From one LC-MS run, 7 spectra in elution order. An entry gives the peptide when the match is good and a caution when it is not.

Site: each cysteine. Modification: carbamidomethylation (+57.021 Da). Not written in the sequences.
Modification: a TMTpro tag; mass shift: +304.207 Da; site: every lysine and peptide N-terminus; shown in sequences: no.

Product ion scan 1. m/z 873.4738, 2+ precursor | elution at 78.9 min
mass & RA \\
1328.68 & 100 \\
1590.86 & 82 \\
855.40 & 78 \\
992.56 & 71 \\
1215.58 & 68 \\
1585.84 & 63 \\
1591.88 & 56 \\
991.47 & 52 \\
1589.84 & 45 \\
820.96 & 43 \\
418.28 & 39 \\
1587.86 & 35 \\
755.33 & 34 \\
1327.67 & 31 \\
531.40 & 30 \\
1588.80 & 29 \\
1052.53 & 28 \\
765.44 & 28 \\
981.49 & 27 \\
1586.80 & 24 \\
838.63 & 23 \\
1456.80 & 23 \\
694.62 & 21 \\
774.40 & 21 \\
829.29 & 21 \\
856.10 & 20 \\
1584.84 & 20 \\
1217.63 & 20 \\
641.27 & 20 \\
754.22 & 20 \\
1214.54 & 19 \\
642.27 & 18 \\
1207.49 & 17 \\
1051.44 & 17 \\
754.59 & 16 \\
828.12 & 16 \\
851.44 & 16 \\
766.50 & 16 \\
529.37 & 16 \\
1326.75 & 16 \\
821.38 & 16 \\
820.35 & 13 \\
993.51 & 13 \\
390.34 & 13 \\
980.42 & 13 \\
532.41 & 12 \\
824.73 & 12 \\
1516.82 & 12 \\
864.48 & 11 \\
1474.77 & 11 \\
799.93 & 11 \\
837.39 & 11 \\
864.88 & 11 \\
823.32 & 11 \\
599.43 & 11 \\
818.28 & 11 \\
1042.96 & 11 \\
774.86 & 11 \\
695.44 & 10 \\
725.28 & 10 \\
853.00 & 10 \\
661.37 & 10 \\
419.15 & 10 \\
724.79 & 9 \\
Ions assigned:
a1+	390.34
b1+	418.28
b1+ iso1	419.15
b2+	531.40
b2+ iso1	532.41
b4+	765.44
b4+ iso1	766.50
y8+	980.42
y9+	1051.44
y10+	1214.54
y11+	1327.67
b10-NH3+	1456.80
First choice: LLYAYCNATVPR as its M+1 isotope
Estimated confidence: low
Other candidates: LLYAYCN[Deamidated]ATVPR [very low]
Deamidation and a 13C precursor both add about 1 Da.

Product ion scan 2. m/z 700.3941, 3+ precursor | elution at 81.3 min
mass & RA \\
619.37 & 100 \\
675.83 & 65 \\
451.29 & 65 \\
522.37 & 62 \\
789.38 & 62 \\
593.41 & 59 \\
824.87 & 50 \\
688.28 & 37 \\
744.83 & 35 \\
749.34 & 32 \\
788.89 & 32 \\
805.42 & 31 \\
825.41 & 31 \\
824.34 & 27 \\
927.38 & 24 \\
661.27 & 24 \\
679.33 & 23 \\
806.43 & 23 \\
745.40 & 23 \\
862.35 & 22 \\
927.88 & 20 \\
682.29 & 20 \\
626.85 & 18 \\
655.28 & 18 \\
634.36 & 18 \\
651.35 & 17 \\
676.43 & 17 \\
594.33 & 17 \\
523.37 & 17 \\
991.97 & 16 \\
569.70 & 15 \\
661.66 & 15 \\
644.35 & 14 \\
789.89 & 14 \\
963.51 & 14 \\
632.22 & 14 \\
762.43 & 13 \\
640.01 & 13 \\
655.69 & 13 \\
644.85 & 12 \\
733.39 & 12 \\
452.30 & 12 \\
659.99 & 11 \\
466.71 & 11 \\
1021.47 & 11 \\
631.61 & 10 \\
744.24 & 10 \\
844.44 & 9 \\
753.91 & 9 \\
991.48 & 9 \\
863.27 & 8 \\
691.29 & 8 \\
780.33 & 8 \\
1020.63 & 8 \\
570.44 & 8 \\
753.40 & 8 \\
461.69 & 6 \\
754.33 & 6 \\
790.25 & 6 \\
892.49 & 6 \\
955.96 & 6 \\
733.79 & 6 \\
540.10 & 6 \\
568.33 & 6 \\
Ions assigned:
y1+	451.29
y1+ iso1	452.30
y2+	522.37
y2+ iso1	523.37
y8++	540.10
y9++	568.33
y3+	593.41
y3+ iso1	594.33
b10++	644.35
b11++	688.28
b12++	753.40
b13++	789.38
b4+	805.42
b14++	824.87
b5+	892.49
b6+	963.51
b7+	1020.63
First choice: CNLISAGPLGSMAAK as its M+1 isotope
Estimated confidence: moderate
Other candidates: CNLISAGPIGSMAAK as its M+1 isotope [very low]
Mass alone cannot separate the I and L versions.

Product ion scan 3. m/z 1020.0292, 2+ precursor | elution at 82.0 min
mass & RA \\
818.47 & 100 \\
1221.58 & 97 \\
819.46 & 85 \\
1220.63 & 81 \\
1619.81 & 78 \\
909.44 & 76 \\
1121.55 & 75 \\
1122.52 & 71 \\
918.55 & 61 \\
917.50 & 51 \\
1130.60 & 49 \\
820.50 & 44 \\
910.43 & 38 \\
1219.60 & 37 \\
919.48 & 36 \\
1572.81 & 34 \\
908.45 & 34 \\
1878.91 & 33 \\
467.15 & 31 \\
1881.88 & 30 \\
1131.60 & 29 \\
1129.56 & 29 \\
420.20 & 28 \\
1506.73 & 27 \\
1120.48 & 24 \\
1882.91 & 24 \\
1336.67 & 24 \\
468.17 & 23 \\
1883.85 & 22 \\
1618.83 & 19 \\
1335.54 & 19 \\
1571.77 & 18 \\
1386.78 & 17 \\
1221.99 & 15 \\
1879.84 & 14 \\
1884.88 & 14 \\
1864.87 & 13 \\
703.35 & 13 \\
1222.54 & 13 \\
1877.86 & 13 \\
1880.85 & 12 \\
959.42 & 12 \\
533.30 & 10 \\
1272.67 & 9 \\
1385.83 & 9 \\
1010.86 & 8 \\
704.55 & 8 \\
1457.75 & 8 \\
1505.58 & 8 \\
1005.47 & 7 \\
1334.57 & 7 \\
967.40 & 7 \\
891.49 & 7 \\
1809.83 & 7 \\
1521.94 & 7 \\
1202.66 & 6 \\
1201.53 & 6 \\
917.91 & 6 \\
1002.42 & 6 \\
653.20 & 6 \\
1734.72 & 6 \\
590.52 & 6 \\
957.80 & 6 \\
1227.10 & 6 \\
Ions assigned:
b1+	420.20
y3+	467.15
b2+	533.30
y5+	653.20
b4+	703.35
b5+	818.47
y8-NH3+	891.49
y8+	908.45
b6+	917.50
y9-H2O+	1005.47
y10+	1120.48
b8+	1129.56
y11-H2O+	1201.53
y11-NH3+	1202.66
y11+	1219.60
y12+	1334.57
First choice: DLGIDVPDAAIADYER as its M+2 isotope
Estimated confidence: very high
Other candidates: n/a

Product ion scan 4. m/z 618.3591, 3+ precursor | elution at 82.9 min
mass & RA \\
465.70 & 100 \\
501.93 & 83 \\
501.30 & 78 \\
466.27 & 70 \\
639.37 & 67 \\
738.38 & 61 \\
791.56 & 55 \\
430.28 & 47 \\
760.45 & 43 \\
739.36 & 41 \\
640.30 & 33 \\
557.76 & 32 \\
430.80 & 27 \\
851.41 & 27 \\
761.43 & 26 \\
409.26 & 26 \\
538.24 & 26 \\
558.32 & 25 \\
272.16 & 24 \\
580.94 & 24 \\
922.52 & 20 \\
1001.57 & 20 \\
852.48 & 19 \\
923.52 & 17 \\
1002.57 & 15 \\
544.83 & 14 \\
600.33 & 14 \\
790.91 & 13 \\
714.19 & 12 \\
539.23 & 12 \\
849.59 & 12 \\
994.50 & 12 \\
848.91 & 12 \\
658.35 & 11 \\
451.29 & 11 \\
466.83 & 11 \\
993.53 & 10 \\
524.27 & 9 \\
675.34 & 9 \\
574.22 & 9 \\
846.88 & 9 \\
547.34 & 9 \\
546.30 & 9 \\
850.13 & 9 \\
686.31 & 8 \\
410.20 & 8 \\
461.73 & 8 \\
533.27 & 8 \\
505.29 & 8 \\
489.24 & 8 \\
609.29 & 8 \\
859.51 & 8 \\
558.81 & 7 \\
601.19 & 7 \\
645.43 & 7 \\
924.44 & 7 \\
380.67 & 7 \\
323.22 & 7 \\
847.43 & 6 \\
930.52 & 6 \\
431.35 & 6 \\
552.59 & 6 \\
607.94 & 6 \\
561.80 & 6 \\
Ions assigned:
y2+	272.16
b4++	323.22
y3+	409.26
y3+ iso1	410.20
y8++	461.73
b7++	465.70
b2+	489.24
b8++	501.30
y4+	538.24
y4+ iso1	539.23
b3+	546.30
b9++	557.76
y5+	639.37
y5+ iso1	640.30
b4+	645.43
b11++	658.35
y6+	738.38
b5+	760.45
b5+ iso1	761.43
b13++	790.91
y7+	851.41
b6+	859.51
y8+	922.52
b7+	930.52
y9+	993.53
b8+	1001.57
b8+ iso1	1002.57
First choice: LAGVDVAALVTEHPR as its M+1 isotope
Estimated confidence: very high
Other candidates: n/a

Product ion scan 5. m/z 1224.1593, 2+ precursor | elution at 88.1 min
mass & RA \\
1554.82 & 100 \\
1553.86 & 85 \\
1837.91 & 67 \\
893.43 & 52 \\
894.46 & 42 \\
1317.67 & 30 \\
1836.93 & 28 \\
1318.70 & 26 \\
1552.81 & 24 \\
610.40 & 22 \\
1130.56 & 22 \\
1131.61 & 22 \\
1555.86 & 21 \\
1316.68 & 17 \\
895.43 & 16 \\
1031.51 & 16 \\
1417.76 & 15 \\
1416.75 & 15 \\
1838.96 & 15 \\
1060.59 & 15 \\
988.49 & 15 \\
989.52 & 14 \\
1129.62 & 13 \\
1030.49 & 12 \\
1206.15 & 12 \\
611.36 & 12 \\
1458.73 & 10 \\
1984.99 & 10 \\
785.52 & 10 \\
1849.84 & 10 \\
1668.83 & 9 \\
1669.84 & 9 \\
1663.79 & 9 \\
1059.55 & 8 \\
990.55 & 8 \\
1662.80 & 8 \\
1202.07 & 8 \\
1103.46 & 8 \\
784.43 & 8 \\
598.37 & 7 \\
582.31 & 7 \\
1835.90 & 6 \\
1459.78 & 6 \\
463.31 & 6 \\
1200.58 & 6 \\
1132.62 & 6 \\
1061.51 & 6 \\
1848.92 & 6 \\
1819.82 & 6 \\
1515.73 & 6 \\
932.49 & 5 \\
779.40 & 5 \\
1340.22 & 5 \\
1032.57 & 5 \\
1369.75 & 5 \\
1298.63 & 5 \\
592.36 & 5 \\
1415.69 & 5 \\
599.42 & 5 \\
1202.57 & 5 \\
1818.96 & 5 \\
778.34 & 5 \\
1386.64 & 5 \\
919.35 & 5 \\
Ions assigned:
b2+	463.31
a3+	582.31
b3-H2O+	592.36
y6+	598.37
b3+	610.40
b3+ iso1	611.36
b5+	778.34
y7+	784.43
b6+	893.43
y9+	988.49
b7+	1030.49
y10+	1059.55
b8+	1129.62
y11+	1130.56
y13-H2O+	1298.63
y13+	1316.68
b11+	1386.64
y14+	1415.69
y15+	1552.81
y18-NH3+	1818.96
y18-NH3+ iso1	1819.82
y18+	1835.90
b17-NH3+	1984.99
First choice: GTFPADHVVSAAGFWGPVIGR as its M+2 isotope
Estimated confidence: very high
Other candidates: n/a

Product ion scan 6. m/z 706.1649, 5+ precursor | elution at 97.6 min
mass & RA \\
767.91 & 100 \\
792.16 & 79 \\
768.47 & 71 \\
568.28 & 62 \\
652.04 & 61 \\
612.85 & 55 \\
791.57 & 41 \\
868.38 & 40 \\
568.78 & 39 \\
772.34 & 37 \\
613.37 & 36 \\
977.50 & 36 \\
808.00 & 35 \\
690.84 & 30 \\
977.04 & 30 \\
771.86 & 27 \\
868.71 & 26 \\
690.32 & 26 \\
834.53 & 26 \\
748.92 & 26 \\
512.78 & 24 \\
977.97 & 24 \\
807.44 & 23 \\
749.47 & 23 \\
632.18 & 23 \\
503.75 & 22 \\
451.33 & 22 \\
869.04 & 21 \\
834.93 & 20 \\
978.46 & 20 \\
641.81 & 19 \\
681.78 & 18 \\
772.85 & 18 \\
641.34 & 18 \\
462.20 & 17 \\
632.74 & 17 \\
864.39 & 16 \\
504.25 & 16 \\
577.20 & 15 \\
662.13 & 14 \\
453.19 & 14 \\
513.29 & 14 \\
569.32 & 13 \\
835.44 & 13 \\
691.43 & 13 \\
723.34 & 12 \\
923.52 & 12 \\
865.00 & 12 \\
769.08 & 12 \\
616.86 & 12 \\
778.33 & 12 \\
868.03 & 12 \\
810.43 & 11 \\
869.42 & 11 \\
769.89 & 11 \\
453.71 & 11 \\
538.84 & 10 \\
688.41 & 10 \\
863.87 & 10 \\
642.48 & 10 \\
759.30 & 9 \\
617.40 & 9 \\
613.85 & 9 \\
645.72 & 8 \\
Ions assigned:
y1+	451.33
y13+++	652.04
y16+++	767.91
y17+++	791.57
b5+	810.43
y19+++	868.38
b6+	923.52
y13++	977.50
First choice: AGFETLTEAGYQPEIAYFECLHELK as its M+2 isotope
Estimated confidence: very high
Other candidates: n/a

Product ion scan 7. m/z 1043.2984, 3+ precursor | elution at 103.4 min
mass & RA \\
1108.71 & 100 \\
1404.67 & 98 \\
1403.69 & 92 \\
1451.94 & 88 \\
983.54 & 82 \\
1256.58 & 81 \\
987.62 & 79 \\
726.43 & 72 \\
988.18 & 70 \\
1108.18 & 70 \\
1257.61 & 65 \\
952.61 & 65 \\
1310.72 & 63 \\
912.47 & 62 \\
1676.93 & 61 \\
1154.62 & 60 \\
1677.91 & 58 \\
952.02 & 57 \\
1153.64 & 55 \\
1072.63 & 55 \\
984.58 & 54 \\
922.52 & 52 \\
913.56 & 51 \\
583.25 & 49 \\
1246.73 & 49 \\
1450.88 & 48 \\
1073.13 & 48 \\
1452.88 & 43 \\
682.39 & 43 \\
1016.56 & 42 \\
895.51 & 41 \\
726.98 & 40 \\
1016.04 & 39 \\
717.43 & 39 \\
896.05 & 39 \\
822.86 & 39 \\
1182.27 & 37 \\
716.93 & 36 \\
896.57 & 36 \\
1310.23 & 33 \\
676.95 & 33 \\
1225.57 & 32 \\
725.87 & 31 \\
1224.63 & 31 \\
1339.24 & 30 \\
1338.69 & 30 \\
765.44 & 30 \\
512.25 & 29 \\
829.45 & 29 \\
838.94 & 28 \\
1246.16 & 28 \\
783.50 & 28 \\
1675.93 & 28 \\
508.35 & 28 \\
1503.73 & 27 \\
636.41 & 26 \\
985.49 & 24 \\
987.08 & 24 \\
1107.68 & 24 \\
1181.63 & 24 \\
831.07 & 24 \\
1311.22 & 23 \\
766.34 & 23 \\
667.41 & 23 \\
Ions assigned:
y2+	508.35
y3+	636.41
y4+	765.44
y14-H2O++	829.45
b10++	831.07
y14++	838.94
b12++ or y5-NH3+	895.51
y5+	912.47
b13++	952.02
y6+	983.54
y6+ iso1	984.58
b14++	987.08
b15++	1016.04
b16++	1072.63
b17++	1108.18
y8+	1153.64
b18++	1181.63
y9+	1224.63
b19++	1246.16
b20++	1310.23
b21++	1338.69
b8+	1450.88
y14+	1675.93
First choice: KTLGELTVPLGALAGIAFEQGK as its M+2 isotope
Estimated confidence: very high
Other candidates: n/a

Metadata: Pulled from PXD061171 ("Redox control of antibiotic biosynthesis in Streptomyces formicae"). Sample species: Streptomyces formicae. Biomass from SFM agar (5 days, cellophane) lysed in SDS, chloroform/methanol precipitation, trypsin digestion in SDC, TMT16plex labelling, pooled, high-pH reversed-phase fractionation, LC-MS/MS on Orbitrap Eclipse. Experimental condition: material: whole-cell biomass; medium: SFM agar; time: 5 days growth. The digestion used trypsin. Instrument and fragmentation method: Orbitrap Eclipse, CID. Expect fragment mass errors of up to 0.5 m/z.